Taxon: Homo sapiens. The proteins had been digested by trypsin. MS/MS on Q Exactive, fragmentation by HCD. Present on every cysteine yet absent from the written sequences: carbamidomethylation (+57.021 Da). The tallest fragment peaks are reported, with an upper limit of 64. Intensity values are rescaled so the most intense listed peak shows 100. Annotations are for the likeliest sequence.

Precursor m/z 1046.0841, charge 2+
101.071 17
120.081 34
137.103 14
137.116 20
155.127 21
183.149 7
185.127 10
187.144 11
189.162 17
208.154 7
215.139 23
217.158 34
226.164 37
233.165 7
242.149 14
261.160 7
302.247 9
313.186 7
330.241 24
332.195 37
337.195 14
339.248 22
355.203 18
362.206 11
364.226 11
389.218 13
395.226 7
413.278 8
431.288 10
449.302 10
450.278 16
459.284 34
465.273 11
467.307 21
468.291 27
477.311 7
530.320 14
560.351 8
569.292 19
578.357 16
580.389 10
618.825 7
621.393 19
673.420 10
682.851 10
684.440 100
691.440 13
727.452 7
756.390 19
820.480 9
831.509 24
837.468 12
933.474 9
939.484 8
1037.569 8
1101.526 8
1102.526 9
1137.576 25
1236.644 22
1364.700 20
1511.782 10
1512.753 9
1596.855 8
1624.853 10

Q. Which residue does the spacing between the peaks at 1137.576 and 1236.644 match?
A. The gap amounts to 99.068; the matching residue is valine (V) at residue mass 99.068.

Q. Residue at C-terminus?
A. Lysine [K].

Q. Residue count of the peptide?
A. 18 residues in total.

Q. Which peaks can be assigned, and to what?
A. 226.164 y2; 120.081 F immonium; 1137.576 b10; 339.248 y3; 1236.644 b11; 467.307 y4; 155.127 y1; 137.116 y1-H2O; 1364.700 b12; 756.390 b13^2+; 569.292 b10^2+; 621.393 b5; 101.071 Q immonium; 450.278 y4-NH3; 389.218 internal QFI; 837.468 b7; 580.389 y5; 1624.853 b14; 1511.782 b13; 682.851 b12^2+; 1596.855 a14; 1037.569 parent-NH3^2+; 727.452 y6; 208.154 y2-H2O; 618.825 b11^2+; 395.226 b3; 313.186 internal QLA

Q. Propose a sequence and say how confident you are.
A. R(+10)VEILSEGNEVQFIQLAK(+8)
Conf.: near certain, 99%